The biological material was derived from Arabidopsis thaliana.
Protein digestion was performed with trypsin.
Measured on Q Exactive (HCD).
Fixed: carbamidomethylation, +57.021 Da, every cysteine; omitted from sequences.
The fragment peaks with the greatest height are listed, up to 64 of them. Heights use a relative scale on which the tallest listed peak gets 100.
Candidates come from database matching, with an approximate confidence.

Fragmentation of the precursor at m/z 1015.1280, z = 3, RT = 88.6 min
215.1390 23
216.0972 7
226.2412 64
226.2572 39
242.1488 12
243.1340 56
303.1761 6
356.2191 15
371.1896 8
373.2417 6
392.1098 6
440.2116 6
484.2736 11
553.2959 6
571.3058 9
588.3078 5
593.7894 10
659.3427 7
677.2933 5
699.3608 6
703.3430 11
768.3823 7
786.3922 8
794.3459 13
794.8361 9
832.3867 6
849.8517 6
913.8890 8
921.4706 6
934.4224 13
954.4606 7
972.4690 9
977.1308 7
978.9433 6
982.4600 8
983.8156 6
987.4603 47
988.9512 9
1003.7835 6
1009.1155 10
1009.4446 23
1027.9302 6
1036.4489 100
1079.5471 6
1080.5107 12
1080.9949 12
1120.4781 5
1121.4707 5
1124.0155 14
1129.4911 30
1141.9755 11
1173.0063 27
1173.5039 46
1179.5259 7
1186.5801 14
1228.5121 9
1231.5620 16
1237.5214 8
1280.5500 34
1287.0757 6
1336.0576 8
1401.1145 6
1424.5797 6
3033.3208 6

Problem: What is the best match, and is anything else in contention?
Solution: IELQSQSWPMQQSFS[+79.9663]PEKENGQTGAR
Confidence: probable
Close rivals: none in contention

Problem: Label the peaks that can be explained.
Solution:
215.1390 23 a2
216.0972 7 internal-QS
226.2412 64 ?
226.2572 39 ?
242.1488 12 internal-LQ
243.1340 56 b2
303.1761 6 y3
356.2191 15 b3
371.1896 8 internal-ELQ
373.2417 6 ?
392.1098 6 ?
440.2116 6 ?
484.2736 11 b4
553.2959 6 b5-H2O
571.3058 9 b5
588.3078 5 ?
593.7894 10 y11 2+
659.3427 7 ?
677.2933 5 y12 2+
699.3608 6 b6
703.3430 11 y7
768.3823 7 b7-H2O
786.3922 8 b7
794.3459 13 y14 2+
794.8361 9 ?
832.3867 6 y8
849.8517 6 y15-NH3 2+
913.8890 8 y16-NH3 2+
921.4706 6 ?
934.4224 13 ?
954.4606 7 b8-H2O
972.4690 9 b8
977.1308 7 ?
978.9433 6 ?
982.4600 8 parent-H3PO4 3+
983.8156 6 ?
987.4603 47 y18-H3PO4 2+
988.9512 9 ?
1003.7835 6 ?
1009.1155 10 parent-H2O 3+
1009.4446 23 parent-NH3 3+
1027.9302 6 y18-NH3 2+
1036.4489 100 y18 2+
1079.5471 6 ?
1080.5107 12 y19-H3PO4 2+
1080.9949 12 ?
1120.4781 5 y19-H2O 2+
1121.4707 5 ?
1124.0155 14 y20-H3PO4 2+
1129.4911 30 y19 2+
1141.9755 11 ?
1173.0063 27 y20 2+
1173.5039 46 y20 2+ 13C
1179.5259 7 ?
1186.5801 14 y11
1228.5121 9 y21-NH3 2+
1231.5620 16 y22-H3PO4 2+
1237.5214 8 ?
1280.5500 34 y22 2+
1287.0757 6 ?
1336.0576 8 y23-NH3 2+
1401.1145 6 y24 2+
1424.5797 6 ?
3033.3208 6 ?

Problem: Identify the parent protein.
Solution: Serine/threonine-protein kinase STY46 (STY46, F4JTP5), residues 245 to 270 (shared; other genes: 2).

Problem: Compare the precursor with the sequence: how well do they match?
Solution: Calc. m/z 1015.1254, error +2.6 ppm.